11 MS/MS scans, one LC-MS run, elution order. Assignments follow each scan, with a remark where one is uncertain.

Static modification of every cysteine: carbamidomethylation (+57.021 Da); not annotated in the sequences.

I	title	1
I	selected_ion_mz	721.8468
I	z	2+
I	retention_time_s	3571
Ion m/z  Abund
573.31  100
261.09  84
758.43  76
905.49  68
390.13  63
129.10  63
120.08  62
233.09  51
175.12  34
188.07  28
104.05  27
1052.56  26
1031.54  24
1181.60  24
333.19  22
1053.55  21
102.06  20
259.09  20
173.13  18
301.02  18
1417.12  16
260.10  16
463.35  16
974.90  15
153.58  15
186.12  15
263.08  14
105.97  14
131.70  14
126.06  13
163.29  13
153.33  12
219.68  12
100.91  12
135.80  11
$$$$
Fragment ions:
ion	m/z
y1	175.12
y5	573.31
y7	758.43
y8	905.49
y9	1052.56
y10	1181.60
b2	261.09
b3	390.13
a2	233.09
int. GK	186.12
int. EE	259.09
int. FGK	333.19
Imm-E	102.06
Imm-M	104.05
Imm-F	120.08
Assignment: MEEFFGKPFGPR at M+1 (high)
Elemental formula: C68H96N16O17S; Intensity explained: 65%; Species: Nitrospira moscoviensis

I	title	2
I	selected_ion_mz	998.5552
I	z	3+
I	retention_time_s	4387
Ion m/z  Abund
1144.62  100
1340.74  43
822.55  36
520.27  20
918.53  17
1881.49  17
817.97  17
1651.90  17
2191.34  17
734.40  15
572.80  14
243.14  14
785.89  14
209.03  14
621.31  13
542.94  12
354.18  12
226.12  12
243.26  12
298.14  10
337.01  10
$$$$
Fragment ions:
ion	m/z
y5	520.27
y7	734.40
y9	918.53
y11	1144.62
y11²⁺	572.80
y13	1340.74
b7	822.55
b15	1651.90
b15-NH3²⁺	817.97
int. PQ	226.12
int. PQQ	354.18
Assignment: KTRPIILPQQFGGSQPVPEALLTGSQTK at M+2 (low)

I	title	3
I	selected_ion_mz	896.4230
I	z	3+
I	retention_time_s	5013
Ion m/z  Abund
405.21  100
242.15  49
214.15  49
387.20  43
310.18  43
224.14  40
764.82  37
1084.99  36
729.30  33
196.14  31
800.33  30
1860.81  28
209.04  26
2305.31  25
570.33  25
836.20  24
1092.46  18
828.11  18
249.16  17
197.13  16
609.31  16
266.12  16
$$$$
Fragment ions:
ion	m/z
y2	310.18
y4	570.33
y20²⁺	1084.99
b2	242.15
b3	405.21
b2-H2O	224.14
b3-H2O	387.20
a2	214.15
Assignment: QLYIPPGCAHGFCVTSEGAAFLYK at M+1 (low)

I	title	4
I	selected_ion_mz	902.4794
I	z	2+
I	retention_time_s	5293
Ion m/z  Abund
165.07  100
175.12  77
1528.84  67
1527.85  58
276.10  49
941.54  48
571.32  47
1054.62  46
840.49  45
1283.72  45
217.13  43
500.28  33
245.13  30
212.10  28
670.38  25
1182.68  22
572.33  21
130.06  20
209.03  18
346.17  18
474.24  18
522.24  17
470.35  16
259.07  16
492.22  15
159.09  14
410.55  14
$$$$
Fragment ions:
ion	m/z
y1	175.12
y4	500.28
y5	571.32
y6	670.38
y8	840.49
y9	941.54
y10	1054.62
y11	1182.68
y12	1283.72
y14	1527.85
b2	276.10
b2-CH4SO	212.10
b2-NH3	259.07
int. PF-CO	217.13
int. PF	245.13
int. PFT	346.17
y14 iso1	1528.84
Assignment: M(ox)QPFTQLTGLVAPLDR at M+1 (high)
Elemental formula: C80H131N21O24S; Intensity explained: 73%; Species: Nitrospira moscoviensis

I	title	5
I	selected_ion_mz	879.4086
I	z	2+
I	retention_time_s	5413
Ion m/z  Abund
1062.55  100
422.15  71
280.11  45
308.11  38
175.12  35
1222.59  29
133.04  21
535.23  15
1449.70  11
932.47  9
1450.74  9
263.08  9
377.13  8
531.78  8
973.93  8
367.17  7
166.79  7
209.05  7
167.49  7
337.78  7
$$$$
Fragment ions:
ion	m/z
y1	175.12
y9	1062.55
y9²⁺	531.78
y10	1222.59
y12	1449.70
b2	308.11
b3	422.15
b4	535.23
a1	133.04
a2	280.11
Assignment: CFNLCPSFNTLLDR at M+1 (fairly high)
Elemental formula: C76H117N21O23S2; Intensity explained: 83%; Species: Nitrospira moscoviensis

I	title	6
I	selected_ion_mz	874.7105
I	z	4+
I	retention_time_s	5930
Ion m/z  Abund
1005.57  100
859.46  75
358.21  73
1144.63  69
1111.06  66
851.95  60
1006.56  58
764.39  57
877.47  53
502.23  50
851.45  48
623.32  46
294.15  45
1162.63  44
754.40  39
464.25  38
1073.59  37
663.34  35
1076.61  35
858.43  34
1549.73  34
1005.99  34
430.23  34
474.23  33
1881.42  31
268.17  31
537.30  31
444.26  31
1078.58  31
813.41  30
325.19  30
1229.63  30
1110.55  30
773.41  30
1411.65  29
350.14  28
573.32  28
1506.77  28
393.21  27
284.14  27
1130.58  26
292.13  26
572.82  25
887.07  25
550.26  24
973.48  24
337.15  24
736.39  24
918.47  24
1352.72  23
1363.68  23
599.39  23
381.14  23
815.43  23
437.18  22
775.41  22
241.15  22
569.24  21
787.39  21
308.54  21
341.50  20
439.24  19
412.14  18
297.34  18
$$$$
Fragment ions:
ion	m/z
y2	294.15
y3	393.21
y4	464.25
y22²⁺	1110.55
b7	764.39
b8	877.47
b8²⁺	439.24
b11	1162.63
b8-H2O	859.46
b8-H2O²⁺	430.23
b10-H2O	1073.59
b10-H2O²⁺	537.30
b11-H2O	1144.63
b11-H2O²⁺	572.82
a7	736.39
int. PIG	268.17
int. GFS	292.13
int. PIGG	325.19
int. PHSD	437.18
int. PHSDI	550.26
int. PHSDIL	663.34
b11-H2O²⁺ iso1	573.32
y22²⁺ iso1	1111.06
Assignment: TIPHSDILLTAIPIGGFSLADGGEADDKIIAVM(ox)K at M+1 (low)

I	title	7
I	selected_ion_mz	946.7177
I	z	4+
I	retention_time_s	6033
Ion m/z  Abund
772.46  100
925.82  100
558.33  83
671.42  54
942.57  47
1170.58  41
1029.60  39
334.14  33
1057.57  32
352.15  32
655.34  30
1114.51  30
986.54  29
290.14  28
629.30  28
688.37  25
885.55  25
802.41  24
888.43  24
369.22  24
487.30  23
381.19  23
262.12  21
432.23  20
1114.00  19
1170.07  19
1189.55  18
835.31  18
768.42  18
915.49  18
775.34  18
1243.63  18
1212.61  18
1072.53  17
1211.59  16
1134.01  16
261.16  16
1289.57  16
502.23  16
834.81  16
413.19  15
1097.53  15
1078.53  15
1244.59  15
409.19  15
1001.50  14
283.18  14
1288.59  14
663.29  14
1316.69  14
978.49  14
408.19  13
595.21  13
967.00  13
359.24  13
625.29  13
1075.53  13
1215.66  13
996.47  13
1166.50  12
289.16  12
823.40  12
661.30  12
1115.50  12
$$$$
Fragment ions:
ion	m/z
y3	359.24
y4	487.30
y5	558.33
y6	671.42
y7	772.46
y8	885.55
y9	942.57
y10	1029.60
y12	1215.66
int. PGK	283.18
Assignment: ISDN(deam)MFLGANNAFSSEPGKGTDVLTGESGLTIAQIAR at M+1 (very low); ISDNMFLGANNAFSSEPGKGTDVLTGESGLTIAQIAR at M+2 (very low); ISDNMFLGAN(deam)NAFSSEPGKGTDVLTGESGLTIAQIAR at M+1 (very low); ISDNMFLGANN(deam)AFSSEPGKGTDVLTGESGLTIAQIAR at M+1 (very low)
Deamidation and a 13C precursor both add about 1 Da.
Species: Nitrospira moscoviensis

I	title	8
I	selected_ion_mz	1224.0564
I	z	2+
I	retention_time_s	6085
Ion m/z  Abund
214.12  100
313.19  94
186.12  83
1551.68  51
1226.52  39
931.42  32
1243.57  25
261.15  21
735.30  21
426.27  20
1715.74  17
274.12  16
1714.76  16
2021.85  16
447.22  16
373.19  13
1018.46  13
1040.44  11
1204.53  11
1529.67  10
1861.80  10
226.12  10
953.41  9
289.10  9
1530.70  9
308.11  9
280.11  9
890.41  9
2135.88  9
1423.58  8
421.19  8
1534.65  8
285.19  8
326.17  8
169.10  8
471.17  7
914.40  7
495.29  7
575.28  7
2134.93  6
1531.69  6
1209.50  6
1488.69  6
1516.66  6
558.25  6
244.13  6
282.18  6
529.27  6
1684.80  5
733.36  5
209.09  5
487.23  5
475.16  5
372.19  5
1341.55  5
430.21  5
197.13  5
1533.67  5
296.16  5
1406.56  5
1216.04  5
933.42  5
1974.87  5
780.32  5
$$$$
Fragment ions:
ion	m/z
y2	261.15
y4	447.22
y5	575.28
y6	735.30
y8	931.42
y9	1018.46
y10	1204.53
y11	1341.55
y13	1551.68
y14	1714.76
y15	1861.80
y16	2021.85
y17	2134.93
b2	214.12
b3	313.19
b4	426.27
b6	733.36
b10	1243.57
b12	1516.66
y2-NH3	244.13
y3-H2O	372.19
y5-NH3	558.25
y8-NH3	914.40
y13-H2O	1533.67
y13-NH3	1534.65
b3-NH3	296.16
a2	186.12
a3	285.19
a12	1488.69
int. PV	197.13
int. LC	274.12
int. CF-CO	280.11
int. CQ	289.10
int. CF	308.11
int. VLC	373.19
int. LCF	421.19
int. CFY	471.17
int. CQGE	475.16
Assignment: NVVLCFYPLDWSPVCQGENK with a sodium ion in place of a proton (+21.982 Da); the site is not settled (fairly high)
Species: Nitrospira moscoviensis

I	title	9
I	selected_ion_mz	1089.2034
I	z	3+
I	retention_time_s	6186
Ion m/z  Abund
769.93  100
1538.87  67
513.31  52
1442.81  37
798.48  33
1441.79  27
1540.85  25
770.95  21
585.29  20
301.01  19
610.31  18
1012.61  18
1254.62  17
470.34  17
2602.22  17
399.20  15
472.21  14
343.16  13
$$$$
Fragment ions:
ion	m/z
y5	513.31
y8	798.48
y10	1012.61
y14	1441.79
y15	1538.87
y15²⁺	769.93
b5	472.21
b6	585.29
int. PPGF	399.20
Assignment: AEGVDICFEPTAAAMYPPGFQTIVSVPGIAR at M+1 (low)

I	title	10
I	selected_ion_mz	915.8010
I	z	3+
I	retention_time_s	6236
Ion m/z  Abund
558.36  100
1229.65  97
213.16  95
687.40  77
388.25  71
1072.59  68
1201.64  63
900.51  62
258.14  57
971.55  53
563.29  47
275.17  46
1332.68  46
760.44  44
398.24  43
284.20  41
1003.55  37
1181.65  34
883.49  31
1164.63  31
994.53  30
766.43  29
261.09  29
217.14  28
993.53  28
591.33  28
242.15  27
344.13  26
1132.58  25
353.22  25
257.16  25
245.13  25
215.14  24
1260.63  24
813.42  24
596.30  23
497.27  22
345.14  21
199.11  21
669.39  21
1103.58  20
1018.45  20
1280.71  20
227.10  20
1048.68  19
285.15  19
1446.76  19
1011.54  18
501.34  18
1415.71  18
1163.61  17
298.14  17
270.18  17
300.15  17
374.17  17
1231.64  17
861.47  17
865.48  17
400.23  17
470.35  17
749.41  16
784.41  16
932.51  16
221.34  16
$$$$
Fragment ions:
ion	m/z
y6	760.44
y7	861.47
y8	932.51
y9	1003.55
y10	1132.58
y11	1229.65
y12	1415.71
b2	215.14
b10	1018.45
Assignment: LTDQLGSGMDLVVWPEAATPFVLER at M+1 (fairly high)
Elemental formula: C124H194N30O38S; Intensity explained: 14%; Species: Nitrospira moscoviensis

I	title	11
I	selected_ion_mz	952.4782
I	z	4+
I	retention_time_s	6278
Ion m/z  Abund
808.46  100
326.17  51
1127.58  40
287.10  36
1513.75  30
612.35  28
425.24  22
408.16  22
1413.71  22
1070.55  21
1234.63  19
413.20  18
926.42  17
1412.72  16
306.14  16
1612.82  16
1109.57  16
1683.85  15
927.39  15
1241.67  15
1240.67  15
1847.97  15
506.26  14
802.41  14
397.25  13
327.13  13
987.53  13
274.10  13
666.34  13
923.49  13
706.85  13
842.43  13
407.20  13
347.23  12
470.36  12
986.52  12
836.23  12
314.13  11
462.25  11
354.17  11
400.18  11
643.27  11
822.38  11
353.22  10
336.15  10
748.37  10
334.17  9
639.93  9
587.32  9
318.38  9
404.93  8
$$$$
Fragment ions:
ion	m/z
y3	347.23
y5	612.35
y7	808.46
y8	923.49
y8²⁺	462.25
y9	1070.55
y10	1127.58
y11	1240.67
y13	1412.72
y13²⁺	706.85
y14	1513.75
y15	1612.82
y16	1683.85
y16²⁺	842.43
b3	287.10
b4	400.18
b6	643.27
y10-H2O	1109.57
y14-H2O²⁺	748.37
b9-H2O	926.42
b9-NH3	927.39
int. TGD	274.10
int. AYA	306.14
int. SPE	314.13
int. PEV	326.17
int. TAY	336.15
int. SPEV	413.20
int. PEVV	425.24
y11 iso1	1241.67
y13 iso1	1413.71
Assignment: NDGINETLSFLASPEVVTAYAVTGDLGFDPVHQTVK at M+2 (fairly high)
Elemental formula: C170H262N42O57; Intensity explained: 71%; Species: Nitrospira moscoviensis

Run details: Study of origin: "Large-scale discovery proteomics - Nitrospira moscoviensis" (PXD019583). Organism of origin: Nitrospira moscoviensis. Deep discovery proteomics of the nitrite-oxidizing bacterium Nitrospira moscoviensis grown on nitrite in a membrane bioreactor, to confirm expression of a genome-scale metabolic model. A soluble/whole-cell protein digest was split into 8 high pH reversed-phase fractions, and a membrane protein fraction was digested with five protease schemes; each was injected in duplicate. The sample: run type: fraction series; strain: M-1; genome: NZ_CP011801.1; material: cells; medium: NOB mineral salts medium with nitrite; setting: membrane bioreactor, steady state; extract: soluble protein fraction, high pH reversed-phase fractionated; fraction: high pH fraction 7. The peptides result from digestion with trypsin. Run on Q Exactive.